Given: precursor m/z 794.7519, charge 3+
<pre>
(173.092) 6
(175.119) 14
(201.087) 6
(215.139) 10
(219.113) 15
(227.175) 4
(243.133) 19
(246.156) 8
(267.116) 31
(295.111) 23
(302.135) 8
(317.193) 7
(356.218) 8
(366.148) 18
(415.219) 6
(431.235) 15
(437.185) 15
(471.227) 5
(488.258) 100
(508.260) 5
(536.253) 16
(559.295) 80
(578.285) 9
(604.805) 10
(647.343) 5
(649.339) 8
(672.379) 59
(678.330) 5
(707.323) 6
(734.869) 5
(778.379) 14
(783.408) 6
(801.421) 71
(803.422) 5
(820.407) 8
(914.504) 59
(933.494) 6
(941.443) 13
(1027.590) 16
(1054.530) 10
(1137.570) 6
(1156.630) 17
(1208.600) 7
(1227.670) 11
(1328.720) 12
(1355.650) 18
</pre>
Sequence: YMAAVLEYLTAEILELAGNAAR
Estimated probability: 99%
Alternatives: none
PTMs: none; Formula: C107H172N26O33S; Theoretical neutral mass: 2381.2301 Da; Matched intensity: 91%; Backbone bonds with an ion: 20 of 21; Measured neutral mass: 2381.234 Da; Cleavage: one end was not made by the enzyme; Residues whose order the peaks leave open: Y1-M2
Ion assignments:
| m/z | ion |
|---|---|
| 488.26 | y5 |
| 559.30 | y6 |
| 801.42 | y8 |
| 672.38 | y7 |
| 914.50 | y9 |
| 267.12 | a2 |
| 295.11 | b2 |
| 243.13 | int LE |
| 366.15 | b3 |
| 1355.65 | b12 |
| 1156.63 | y11 |
| 536.25 | b5 |
| 1027.59 | y10 |
| 431.24 | y4 |
| 437.19 | b4 |
| 175.12 | y1 |
| 778.38 | b7 |
| 941.44 | b8 |
| 1328.72 | y13 |
| 1227.67 | y12 |
| 215.14 | int LT |
| 1054.53 | b9 |
| 246.16 | y2 |
| 302.14 | int TAE |
| 356.22 | int EIL |
| 649.34 | b6 |
| 317.19 | y3 |
| 1208.60 | b11-H2O |
| 173.09 | int TA |
| 201.09 | int AE |
| 415.22 | int LTAE |
| 783.41 | y8-H2O |
| 1137.57 | b10-H2O |
| 471.23 | y5-NH3 |
| 508.26 | a5 |
| 227.18 | int IL |

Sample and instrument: Sample: Mus musculus. Proteolytic enzyme: trypsin. The spectra were recorded on Q Exactive.